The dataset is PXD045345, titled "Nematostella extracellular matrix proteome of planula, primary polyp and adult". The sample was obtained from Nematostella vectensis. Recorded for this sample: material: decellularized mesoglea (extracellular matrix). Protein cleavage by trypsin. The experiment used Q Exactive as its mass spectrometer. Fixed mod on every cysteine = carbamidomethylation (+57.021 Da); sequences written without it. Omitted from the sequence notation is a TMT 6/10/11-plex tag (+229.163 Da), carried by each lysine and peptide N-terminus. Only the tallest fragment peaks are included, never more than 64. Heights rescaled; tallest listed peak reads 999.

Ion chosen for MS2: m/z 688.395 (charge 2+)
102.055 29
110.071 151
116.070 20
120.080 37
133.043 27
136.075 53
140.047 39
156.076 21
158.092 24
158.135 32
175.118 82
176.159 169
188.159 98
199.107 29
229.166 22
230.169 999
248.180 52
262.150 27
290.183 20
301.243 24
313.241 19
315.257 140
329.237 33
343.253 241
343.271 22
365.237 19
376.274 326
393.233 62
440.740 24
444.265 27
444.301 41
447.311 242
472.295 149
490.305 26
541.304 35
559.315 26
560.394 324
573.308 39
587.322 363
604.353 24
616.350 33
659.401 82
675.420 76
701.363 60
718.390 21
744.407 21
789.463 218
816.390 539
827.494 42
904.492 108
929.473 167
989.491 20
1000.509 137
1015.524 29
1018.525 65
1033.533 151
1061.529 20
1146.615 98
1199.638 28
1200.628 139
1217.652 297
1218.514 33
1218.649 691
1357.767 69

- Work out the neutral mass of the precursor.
  A neutral mass of 1374.775 Da follows from (m/z − 1.00728) × 2.

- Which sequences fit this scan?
    LQ(deam)DNDIAK [near certain]

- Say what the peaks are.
  y1 at 376.274; y2 at 447.311; y3 at 560.394; y4 at 675.420; y5 at 789.463; y6 at 904.492; y7 at 1033.533; b1 at 343.253; b2 at 472.295; b3 at 587.322; b4 at 701.363; b5 at 816.390; b6 at 929.473; b7 at 1000.509; y7-H2O at 1015.524; a1 at 315.257; a2 at 444.301; whole tag at 230.169

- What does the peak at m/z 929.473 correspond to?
  The identity of the m/z 929.473 peak is b6: the first 6 residues (LQDNDI), charge 1+.